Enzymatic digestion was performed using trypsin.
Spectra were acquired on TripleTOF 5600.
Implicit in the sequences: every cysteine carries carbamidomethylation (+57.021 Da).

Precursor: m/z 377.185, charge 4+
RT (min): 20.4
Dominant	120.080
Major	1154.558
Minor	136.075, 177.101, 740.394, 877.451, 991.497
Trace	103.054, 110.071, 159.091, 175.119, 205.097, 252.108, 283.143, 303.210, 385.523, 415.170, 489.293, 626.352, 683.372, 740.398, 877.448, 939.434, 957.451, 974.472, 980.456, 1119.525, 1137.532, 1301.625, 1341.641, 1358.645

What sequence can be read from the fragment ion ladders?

The precursor's neutral mass is 1504.711 Da, given m/z 377.185 and charge 4+.

The y-ion series, read from the C-terminus, with a start of 19.018 (water plus a proton):
y1 175.119: +156.101 = R
y2 303.210: +128.091 = K
y3 489.293: +186.083 = W
y4 626.352: +137.059 = H
y5 683.372: +57.020 = G
y6 740.394: +57.022 = G
y7 877.451: +137.057 = H
y8 991.497: +114.046 = N
y9 1154.558: +163.061 = Y
y10 1301.625: +147.067 = F
y11 1358.645: +57.020 = G
From the final y ion to the whole peptide (MH+): 147.07 = F

The peptide FGFYNHGGHWKR is the match, with a theoretical mass of 1504.711 Da.

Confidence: very high, 99%
Interpreted peaks:
| m/z | ion |
|---|---|
| 175.119 | y1 |
| 303.210 | y2 |
| 489.293 | y3 |
| 626.352 | y4 |
| 683.372 | y5 |
| 740.394 | y6 |
| 877.451 | y7 |
| 991.497 | y8 |
| 1154.558 | y9 |
| 385.523 | y9^3 |
| 1301.625 | y10 |
| 1358.645 | y11 |
| 205.097 | b2 |
| 974.472 | y8-17 |
| 1137.532 | y9-17 |
| 177.101 | a2 |
| 252.108 | int(NH) |
| 415.170 | int(YNH) |
| 110.071 | Imm-H |
| 120.080 | Imm-F |
| 136.075 | Imm-Y |
| 159.091 | Imm-W |